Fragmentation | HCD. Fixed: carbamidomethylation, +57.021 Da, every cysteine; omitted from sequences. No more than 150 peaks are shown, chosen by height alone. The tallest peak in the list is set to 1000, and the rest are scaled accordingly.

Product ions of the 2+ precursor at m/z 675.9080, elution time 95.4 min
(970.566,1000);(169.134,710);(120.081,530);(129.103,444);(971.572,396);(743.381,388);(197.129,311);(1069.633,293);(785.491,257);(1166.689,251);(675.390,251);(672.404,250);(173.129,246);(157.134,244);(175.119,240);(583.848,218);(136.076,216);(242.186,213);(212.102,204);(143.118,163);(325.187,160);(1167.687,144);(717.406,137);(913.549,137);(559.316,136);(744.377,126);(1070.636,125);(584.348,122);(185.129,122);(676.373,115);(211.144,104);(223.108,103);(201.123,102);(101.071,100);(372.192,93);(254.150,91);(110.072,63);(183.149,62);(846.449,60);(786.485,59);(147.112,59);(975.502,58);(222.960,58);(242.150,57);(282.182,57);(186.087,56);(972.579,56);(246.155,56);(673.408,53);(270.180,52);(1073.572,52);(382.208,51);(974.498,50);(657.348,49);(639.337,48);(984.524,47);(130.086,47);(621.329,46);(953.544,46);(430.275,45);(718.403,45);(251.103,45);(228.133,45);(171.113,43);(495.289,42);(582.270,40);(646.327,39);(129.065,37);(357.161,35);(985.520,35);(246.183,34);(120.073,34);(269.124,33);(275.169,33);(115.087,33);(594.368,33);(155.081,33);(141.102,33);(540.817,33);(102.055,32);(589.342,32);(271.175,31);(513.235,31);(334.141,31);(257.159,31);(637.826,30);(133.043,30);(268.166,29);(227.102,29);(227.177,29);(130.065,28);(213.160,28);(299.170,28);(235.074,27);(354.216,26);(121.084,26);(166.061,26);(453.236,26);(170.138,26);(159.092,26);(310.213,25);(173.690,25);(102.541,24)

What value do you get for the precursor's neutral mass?
1349.801 Da [(m/z − 1.00728) × 2].

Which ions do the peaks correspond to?
- 175.119: y(1) +R
- 246.155: y(2) +A
- 430.275: y(4) +LA
- 559.316: y(5) +E
- 672.404: y(6) +L
- 785.491: y(7) +L
- 913.549: y(8) +Q
- 970.566: y(9) +G
- 1069.633: y(10) +V
- 1166.689: y(11) +P
- 583.848: y(11)++
- 185.129: b(2) +AL
- 282.182: b(3) +P
- 953.544: y(9)-NH3
- 157.134: a(2)
- 254.150: internal-PVG
- 299.170: internal-GQL
- 310.213: internal-LPV
- 382.208: internal-PVGQ
- 495.289: internal-PVGQL
- 101.071: imm Q
- 102.055: imm E
- 584.348: y(11)++ M+1
- 673.408: y(6) M+1
- 971.572: y(9) M+1
- 972.579: y(9) M+2
- 1070.636: y(10) M+1
- 1167.687: y(11) M+1

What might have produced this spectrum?
ALPVGQLLELAAR
ID confidence: 99%

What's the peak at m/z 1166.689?
m/z 1166.689 is labelled y(11), which refers to the last 11 residues (PVGQLLELAAR), charge 1+.

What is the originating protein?
Metal transporter CNNM3 (CNNM3, Q8NE01), residues 270 to 282.

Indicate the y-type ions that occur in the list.
y1, y2, y4, y5, y6, y7, y8, y9, y10 and y11.